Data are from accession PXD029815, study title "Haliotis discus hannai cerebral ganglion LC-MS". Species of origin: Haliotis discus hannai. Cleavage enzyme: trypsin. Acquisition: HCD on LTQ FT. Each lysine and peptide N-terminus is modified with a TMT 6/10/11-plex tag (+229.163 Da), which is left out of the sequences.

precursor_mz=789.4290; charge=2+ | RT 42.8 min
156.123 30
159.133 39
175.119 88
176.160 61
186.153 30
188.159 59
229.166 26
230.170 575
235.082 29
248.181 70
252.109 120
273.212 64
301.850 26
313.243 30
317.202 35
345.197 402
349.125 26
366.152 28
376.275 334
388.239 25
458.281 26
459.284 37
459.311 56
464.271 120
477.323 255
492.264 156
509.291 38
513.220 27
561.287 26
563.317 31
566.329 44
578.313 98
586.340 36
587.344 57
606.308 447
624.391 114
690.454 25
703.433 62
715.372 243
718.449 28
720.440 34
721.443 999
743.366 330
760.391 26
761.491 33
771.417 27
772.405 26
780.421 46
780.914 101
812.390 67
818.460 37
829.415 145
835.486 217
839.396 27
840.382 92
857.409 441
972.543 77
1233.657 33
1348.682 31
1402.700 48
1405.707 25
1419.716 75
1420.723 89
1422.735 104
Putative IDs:
* DFNHNPFTK, probability 0.99
Molecular formula: C67[13C]8H110N16[15N]2O19
Bonds covered: 8 of 8
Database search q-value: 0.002
Source protein: Hemocyanin type 1 (A0A7R6RYX0)
Position in protein: 2351-2359
Observed mass: 1576.843 Da
Labelled peaks:
721.443: y4
230.170: tag ion
606.308: b3
857.409: b5
345.197: b1
376.275: y1
743.366: b4
477.323: y2
715.372: a4
835.486: y5
492.264: b2
829.415: a5
252.109: int. NH
464.271: a2
624.391: y3
780.914: precursor-NH3 2+
578.313: a3
840.382: b5-NH3
972.543: y6
703.433: y4-H2O
459.311: y2-H2O
780.421: precursor-H2O 2+
818.460: y5-NH3
317.202: a1
1233.657: y8
366.152: int. NHN
839.396: b5-H2O
513.220: int. FNHN